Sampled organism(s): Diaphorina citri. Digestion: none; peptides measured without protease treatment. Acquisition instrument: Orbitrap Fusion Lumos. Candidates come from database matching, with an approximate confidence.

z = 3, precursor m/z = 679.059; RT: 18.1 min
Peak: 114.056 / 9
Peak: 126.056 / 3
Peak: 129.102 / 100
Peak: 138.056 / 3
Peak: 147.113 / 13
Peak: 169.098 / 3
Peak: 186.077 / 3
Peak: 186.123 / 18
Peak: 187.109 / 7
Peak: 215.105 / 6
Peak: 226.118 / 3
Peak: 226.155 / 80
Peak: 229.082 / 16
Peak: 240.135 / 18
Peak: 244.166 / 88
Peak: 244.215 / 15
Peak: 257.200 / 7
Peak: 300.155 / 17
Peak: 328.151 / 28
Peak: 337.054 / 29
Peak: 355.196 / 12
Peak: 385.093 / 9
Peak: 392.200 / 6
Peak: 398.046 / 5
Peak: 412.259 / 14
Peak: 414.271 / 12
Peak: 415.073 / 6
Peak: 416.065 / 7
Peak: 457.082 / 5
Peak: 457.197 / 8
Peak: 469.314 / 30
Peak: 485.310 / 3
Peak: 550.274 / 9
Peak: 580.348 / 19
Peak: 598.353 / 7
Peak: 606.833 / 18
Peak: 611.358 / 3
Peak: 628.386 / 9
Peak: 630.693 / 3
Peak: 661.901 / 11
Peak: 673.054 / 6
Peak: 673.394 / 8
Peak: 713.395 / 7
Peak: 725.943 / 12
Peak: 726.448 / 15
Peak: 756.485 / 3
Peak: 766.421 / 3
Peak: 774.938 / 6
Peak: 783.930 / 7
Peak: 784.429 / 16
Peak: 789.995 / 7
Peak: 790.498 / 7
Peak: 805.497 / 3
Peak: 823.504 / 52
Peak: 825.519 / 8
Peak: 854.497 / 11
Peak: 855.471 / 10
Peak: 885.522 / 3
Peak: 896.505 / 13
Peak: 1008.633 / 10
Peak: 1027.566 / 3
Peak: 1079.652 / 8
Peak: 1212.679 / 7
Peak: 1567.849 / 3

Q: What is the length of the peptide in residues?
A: It contains 19 residues.

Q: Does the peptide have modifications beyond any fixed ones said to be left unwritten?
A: Yes, record acetylation on the N-terminus.

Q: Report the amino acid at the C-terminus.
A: That is lysine (K).

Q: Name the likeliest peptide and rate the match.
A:
1. (+42.01)-ADVEKKAATAGKPKEPKPK, 0.99

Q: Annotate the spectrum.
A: 114.056 b1 | 129.102 y1-H2O | 147.113 y1 | 186.123 int. GK | 187.109 int. DV-CO | 215.105 int. DV | 226.155 y2-H2O | 229.082 b2 | 244.166 y2 | 257.200 int. KK | 300.155 a3 | 328.151 b3 | 355.196 int. PKE | 412.259 y7^2+ | 457.197 b4 | 469.314 y4 | 485.310 int. VEKK | 580.348 y5-H2O | 598.353 y5 | 606.833 b12^2+ | 661.901 y13^2+ | 673.054 parent-H2O^3+ | 673.394 parent-NH3^3+ | 713.395 b6 | 725.943 y14^2+ | 726.448 y6 | 766.421 b7-H2O | 783.930 b15^2+ | 784.429 b7 | 789.995 y15^2+ | 790.498 y15^2+ isotope | 805.497 y7-H2O | 823.504 y7 | 854.497 y16^2+ | 855.471 b8 | 896.505 b17^2+ | 1008.633 y9 | 1079.652 y10 | 1212.679 b12